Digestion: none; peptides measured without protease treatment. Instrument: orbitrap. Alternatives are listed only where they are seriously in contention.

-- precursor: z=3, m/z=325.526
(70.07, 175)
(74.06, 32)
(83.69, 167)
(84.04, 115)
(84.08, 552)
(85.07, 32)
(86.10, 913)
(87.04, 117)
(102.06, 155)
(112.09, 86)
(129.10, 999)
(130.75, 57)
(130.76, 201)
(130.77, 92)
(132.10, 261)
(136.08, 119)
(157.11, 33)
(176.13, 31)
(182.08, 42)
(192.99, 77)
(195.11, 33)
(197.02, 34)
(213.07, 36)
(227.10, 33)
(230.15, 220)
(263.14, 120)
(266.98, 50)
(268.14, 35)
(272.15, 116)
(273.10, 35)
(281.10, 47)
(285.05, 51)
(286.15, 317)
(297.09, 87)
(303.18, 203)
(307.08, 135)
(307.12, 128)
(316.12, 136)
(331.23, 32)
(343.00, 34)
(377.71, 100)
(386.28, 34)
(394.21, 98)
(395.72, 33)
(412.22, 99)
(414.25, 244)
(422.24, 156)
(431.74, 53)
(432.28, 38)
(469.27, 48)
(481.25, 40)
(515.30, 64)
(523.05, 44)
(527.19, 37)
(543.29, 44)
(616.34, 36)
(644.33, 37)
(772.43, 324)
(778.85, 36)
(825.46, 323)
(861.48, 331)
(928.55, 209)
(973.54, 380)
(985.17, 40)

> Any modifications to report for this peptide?
No modification to report.

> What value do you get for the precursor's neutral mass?
It comes to 973.556 Da, via (m/z − 1.00728) × 3.

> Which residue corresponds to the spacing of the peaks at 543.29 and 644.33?
Between the peaks lies a gap of 101.04, matching threonine (T), for which the residue mass is 101.05.

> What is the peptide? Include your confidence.
REKETKAL
Est. probability: 0.99

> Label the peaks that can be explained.
* 86.10 = imm(L/I)
* 84.08 = imm(K-NH3)
* 772.43 = b6
* 825.46 = b7-H2O
* 286.15 = b2
* 132.10 = y1
* 414.25 = b3
* 422.24 = b7^2
* 102.06 = imm(E)
* 263.14 = b4-H2O^2
* 272.15 = b4^2
* 84.04 = imm(E-H2O)
* 377.71 = b6-H2O^2
* 112.09 = imm(R-NH3)
* 543.29 = b4
* 432.28 = y4
* 644.33 = b5
* 616.34 = a5
* 268.14 = b2-H2O
* 74.06 = imm(T)
* 331.23 = y3

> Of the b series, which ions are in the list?
b2, b3, b4, b5, b6 and b7.

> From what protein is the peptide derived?
Myosin-10 (MYH10, P35580), residues 1479 to 1486; it is shared, with other genes numbering 2.

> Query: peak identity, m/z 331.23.
m/z 331.23 is identified as y3, representing the last 3 residues (KAL), charge 1+.